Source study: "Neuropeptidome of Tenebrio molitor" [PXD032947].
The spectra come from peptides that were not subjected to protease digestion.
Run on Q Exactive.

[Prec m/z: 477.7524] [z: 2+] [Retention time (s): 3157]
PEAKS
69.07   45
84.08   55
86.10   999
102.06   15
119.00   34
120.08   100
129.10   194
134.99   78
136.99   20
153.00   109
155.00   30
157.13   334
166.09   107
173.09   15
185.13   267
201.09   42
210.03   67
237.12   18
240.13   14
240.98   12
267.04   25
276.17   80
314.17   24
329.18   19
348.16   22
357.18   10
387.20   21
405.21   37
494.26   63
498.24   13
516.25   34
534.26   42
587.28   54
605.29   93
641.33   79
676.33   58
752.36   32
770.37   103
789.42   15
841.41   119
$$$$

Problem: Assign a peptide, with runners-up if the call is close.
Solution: IAEFKEAF [99%]

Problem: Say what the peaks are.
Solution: 84.08: immonium K-NH3 | 86.10: immonium L/I | 102.06: immonium E | 120.08: immonium F | 157.13: a2 | 166.09: y1 | 173.09: internal AE-CO | 185.13: b2 | 201.09: internal AE | 237.12: y2 | 276.17: internal FK | 314.17: b3 | 329.18: internal KEA | 348.16: y3-H2O | 387.20: internal EFK-H2O | 405.21: internal EFK | 494.26: y4 | 534.26: internal EFKE | 641.33: y5 | 752.36: y6-H2O | 770.37: y6 | 789.42: b7 | 841.41: y7